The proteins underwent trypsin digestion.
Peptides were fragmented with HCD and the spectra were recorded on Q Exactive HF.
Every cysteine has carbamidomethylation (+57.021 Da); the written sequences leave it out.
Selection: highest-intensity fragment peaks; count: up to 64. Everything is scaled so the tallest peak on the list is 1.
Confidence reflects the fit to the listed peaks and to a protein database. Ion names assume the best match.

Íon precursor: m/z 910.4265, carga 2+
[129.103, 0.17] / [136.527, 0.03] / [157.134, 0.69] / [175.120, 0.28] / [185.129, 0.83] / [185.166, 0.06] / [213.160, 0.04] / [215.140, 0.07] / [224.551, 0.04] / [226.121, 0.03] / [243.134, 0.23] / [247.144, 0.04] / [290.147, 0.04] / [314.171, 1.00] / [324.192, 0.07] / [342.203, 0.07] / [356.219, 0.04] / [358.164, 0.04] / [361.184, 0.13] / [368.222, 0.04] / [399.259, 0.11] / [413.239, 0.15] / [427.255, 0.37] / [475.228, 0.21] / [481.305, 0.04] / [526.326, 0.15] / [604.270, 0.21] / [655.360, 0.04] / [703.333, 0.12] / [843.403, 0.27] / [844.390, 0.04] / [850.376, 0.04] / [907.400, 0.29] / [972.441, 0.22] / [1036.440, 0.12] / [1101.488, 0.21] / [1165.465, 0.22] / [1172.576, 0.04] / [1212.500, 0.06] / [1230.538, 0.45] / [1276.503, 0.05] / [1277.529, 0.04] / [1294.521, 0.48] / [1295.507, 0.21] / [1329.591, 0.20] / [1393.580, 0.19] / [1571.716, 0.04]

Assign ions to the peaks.
314.171 -> b3 | 185.129 -> b2 | 157.134 -> a2 | 1294.521 -> y11 | 427.255 -> b4 | 907.400 -> y8 | 175.120 -> y1 | 843.403 -> y8-CH4SO | 243.134 -> LE internal | 972.441 -> y9-CH4SO | 1101.488 -> y10-CH4SO | 475.228 -> y4 | 604.270 -> y5 | 1329.591 -> y12-CH4SO | 1393.580 -> y12 | 526.326 -> b5 | 361.184 -> y3 | 1036.440 -> y9 | 703.333 -> y6 | 399.259 -> a4 | 215.140 -> LE-CO internal | 324.192 -> ELV-H2O internal | 342.203 -> ELV internal | 185.166 -> LV-CO internal | 1276.503 -> y11-H2O | 213.160 -> LV internal | 655.360 -> b6 | 290.147 -> y2 | 358.164 -> VEE internal | 356.219 -> LEL internal | 1571.716 -> y14-CH4SO | 850.376 -> y7

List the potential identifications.
ALELVEEEGM[Oxidation]VENADR, probability 99%

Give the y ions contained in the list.
y1, y2, y3, y4, y5, y6, y7, y8, y9, y11 and y12.

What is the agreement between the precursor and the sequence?
The m/z should be 910.4226 in theory, so the error is +4.3 ppm.